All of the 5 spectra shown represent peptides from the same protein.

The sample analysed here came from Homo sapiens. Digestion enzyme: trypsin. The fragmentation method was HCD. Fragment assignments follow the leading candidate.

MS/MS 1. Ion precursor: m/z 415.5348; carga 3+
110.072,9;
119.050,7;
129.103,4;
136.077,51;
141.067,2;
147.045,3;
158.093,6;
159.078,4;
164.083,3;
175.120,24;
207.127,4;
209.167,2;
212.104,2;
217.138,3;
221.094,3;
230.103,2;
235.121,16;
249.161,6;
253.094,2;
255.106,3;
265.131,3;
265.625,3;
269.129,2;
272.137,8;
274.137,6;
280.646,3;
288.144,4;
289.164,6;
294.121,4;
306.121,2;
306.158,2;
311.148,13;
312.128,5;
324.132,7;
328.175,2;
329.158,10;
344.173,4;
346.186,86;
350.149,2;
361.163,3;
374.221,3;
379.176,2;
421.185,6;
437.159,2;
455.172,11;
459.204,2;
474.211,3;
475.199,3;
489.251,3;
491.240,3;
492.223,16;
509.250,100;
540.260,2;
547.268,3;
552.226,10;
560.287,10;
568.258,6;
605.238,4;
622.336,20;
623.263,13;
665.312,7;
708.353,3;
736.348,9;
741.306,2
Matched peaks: 509.250 (y4), 346.186 (y3), 136.077 (imm. Y), 175.120 (y1), 622.336 (y5), 235.121 (internal-PH), 492.223 (b5), 623.263 (b6), 455.172 (internal-HN[Deamidated]AM), 552.226 (internal-PHN[Deamidated]AM), 329.158 (y3-NH3), 736.348 (b7), 110.072 (imm. H), 272.137 (y2-NH3), 324.132 (internal-HN[Deamidated]A), 665.312 (internal-PHN[Deamidated]AML), 289.164 (y2), 421.185 (b4), 158.093 (y1-NH3), 288.144 (b3-H2O), 207.127 (internal-PH-CO), 475.199 (b5-NH3), 221.094 (internal-YG), 708.353 (a7), 491.240 (y4-H2O), 474.211 (b5-H2O), 306.158 (b3), 253.094 (internal-HN[Deamidated]), 328.175 (y3-H2O), 350.149 (internal-PHN[Deamidated])
ID: APHN[Deamidated]AMLYGNR
Certainty: secure, 99%

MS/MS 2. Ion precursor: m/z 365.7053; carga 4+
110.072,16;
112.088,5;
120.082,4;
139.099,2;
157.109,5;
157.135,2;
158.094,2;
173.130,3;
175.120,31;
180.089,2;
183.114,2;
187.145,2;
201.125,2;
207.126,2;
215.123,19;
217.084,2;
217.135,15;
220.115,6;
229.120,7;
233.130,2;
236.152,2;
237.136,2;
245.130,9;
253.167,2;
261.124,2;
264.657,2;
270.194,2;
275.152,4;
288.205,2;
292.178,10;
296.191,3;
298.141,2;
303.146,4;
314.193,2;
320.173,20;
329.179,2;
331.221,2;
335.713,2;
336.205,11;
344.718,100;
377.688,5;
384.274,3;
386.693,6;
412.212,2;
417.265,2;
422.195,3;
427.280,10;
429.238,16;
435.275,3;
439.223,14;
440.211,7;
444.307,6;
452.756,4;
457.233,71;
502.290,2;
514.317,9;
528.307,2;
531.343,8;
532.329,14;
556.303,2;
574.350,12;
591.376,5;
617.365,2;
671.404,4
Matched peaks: 344.718 (y5^2+), 457.233 (b3), 175.120 (y1), 320.173 (b2), 110.072 (imm. H), 429.238 (b10^3+), 217.135 (internal-PF-CO), 439.223 (b3-H2O), 574.350 (y4-NH3), 336.205 (y5-NH3^2+), 427.280 (y3-NH3), 292.178 (a2), 514.317 (internal-PFIR), 245.130 (internal-PF), 229.120 (b3^2+), 440.211 (b3-NH3), 386.693 (b6^2+), 444.307 (y3), 220.115 (b3-H2O^2+), 112.088 (imm. R-NH3), 157.109 (y1-H2O), 591.376 (y4), 377.688 (b6-H2O^2+), 120.082 (imm. F), 671.404 (y5-NH3), 303.146 (b2-NH3), 452.756 (y7^2+), 173.130 (internal-VT-CO), 296.191 (y4^2+), 528.307 (a4), 314.193 (y2-NH3), 183.114 (internal-VT-H2O), 556.303 (b4), 158.094 (y1-NH3), 329.179 (b5^2+), 331.221 (y2), 237.136 (internal-HV), 502.290 (y8^2+), 201.125 (internal-VT), 217.084 (internal-TD), 417.265 (internal-FIR), 270.194 (internal-IR)
ID: RYHVTDPFIRR
Certainty: secure, 99%

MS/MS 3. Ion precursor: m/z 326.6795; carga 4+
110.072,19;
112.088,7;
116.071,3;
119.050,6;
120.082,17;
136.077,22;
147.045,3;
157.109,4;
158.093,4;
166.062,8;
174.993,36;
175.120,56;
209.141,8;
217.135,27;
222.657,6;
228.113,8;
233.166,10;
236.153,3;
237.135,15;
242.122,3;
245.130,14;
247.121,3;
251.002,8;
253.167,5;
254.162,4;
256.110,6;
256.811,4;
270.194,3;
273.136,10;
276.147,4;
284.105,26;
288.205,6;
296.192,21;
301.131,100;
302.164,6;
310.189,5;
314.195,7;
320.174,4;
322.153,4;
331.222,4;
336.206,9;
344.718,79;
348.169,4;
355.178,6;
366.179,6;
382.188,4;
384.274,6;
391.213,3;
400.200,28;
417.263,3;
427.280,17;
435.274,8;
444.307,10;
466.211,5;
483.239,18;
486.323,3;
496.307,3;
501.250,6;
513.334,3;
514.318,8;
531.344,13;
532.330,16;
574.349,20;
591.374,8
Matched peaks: 301.131 (b2), 344.718 (y5^2+), 175.120 (y1), 400.200 (b3), 217.135 (internal-PF-CO), 136.077 (imm. Y), 296.192 (y4^2+), 574.349 (y4-NH3), 110.072 (imm. H), 483.239 (b4-H2O), 120.082 (imm. F), 427.280 (y3-NH3), 237.135 (internal-HV), 245.130 (internal-PF), 273.136 (a2), 444.307 (y3), 336.206 (y5-NH3^2+), 514.318 (internal-PFIR), 209.141 (internal-HV-CO), 591.374 (y4), 314.195 (y2-NH3), 112.088 (imm. R-NH3), 501.250 (b4), 222.657 (y3^2+), 157.109 (y1-H2O), 158.093 (y1-NH3), 331.222 (y2), 382.188 (b3-H2O), 417.263 (internal-FIR), 270.194 (internal-IR), 242.122 (b4-H2O^2+)
ID: YHVTDPFIRR
Certainty: secure, 99%

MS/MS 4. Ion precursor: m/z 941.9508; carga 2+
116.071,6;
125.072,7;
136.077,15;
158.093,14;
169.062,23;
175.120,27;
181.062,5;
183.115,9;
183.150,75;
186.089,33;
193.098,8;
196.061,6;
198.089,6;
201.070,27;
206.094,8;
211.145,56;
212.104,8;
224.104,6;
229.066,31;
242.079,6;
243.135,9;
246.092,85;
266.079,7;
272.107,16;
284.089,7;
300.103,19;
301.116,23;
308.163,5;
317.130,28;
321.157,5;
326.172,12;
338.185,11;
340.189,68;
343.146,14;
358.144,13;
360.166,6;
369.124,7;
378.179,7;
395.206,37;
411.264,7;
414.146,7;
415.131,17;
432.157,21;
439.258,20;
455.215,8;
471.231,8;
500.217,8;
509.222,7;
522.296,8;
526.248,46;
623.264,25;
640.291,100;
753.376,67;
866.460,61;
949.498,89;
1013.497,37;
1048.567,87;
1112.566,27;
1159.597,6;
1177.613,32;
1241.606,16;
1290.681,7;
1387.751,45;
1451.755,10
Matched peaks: 640.291 (y5), 949.498 (y8-CH4SO), 1048.567 (y9-CH4SO), 246.092 (b2), 183.150 (internal-PL-CO), 340.189 (internal-PLE), 753.376 (y6), 866.460 (y7), 211.145 (internal-PL), 526.248 (y4), 1387.751 (y12-CH4SO), 395.206 (y3), 1013.497 (y8), 186.089 (internal-NA), 1177.613 (y10-CH4SO), 229.066 (b2-NH3), 317.130 (b3), 175.120 (y1), 1112.566 (y9), 623.264 (y5-NH3), 301.116 (internal-NAD), 432.157 (b4), 439.258 (internal-PLEV), 300.103 (b3-NH3), 415.131 (b4-NH3), 1241.606 (y10), 136.077 (imm. Y), 158.093 (y1-NH3), 326.172 (internal-DPL), 338.185 (y2), 1451.755 (y12), 243.135 (internal-LE), 455.215 (internal-DPLE), 378.179 (y3-NH3), 414.146 (b4-H2O), 509.222 (y4-NH3), 321.157 (y2-NH3)
ID: MNADPLEVM[Oxidation]LLNMGYR
Certainty: secure, 99%

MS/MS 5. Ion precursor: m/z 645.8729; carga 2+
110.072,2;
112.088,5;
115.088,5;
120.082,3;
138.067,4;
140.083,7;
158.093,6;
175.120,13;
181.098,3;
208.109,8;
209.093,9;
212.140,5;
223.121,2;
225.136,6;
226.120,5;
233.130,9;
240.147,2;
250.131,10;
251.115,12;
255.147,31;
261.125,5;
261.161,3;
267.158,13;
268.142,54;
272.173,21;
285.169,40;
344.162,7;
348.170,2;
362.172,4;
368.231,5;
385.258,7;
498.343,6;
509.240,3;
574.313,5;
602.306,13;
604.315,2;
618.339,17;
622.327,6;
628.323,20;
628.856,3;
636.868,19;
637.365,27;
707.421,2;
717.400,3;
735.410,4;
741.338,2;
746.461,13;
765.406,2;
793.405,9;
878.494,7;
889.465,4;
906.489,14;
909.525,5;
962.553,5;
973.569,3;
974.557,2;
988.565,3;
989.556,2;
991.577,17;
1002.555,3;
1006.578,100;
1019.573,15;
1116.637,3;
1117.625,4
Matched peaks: 1006.578 (y8), 268.142 (b2-NH3), 285.169 (b2), 255.147 (y2-NH3), 637.365 (precursor-NH3^2+), 272.173 (y2), 628.323 (b5-H2O), 636.868 (precursor-H2O^2+), 991.577 (a8), 1019.573 (b8), 906.489 (b7), 746.461 (y6), 267.158 (b2-H2O), 175.120 (y1), 793.405 (b6), 233.130 (internal-PY-CO), 385.258 (y3), 878.494 (a7), 344.162 (internal-PYT-H2O), 498.343 (y4), 158.093 (y1-NH3), 622.327 (internal-PYTFL), 261.125 (internal-PY), 909.525 (y7), 368.231 (y3-NH3), 112.088 (imm. R-NH3), 362.172 (internal-PYT), 889.465 (b7-NH3), 735.410 (internal-PYTFLL), 1002.555 (b8-NH3), 509.240 (internal-PYTF), 261.161 (internal-FL), 1116.637 (b9), 988.565 (y8-H2O), 120.082 (imm. F), 765.406 (a6), 989.556 (y8-NH3)
ID: QRPYTFLLPR
Certainty: secure, 99%

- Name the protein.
  WD and tetratricopeptide repeats protein 1 (WDTC1, Q8N5D0).

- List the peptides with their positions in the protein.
  RYHVTDPFIRR (26-36), YHVTDPFIRR (27-36), QRPYTFLLPR (301-310), APHNAMLYGNR (392-402), MNADPLEVMLLNMGYR (635-650).

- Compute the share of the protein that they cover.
  The peptides cover 48 of the 677 residues, i.e. 7%.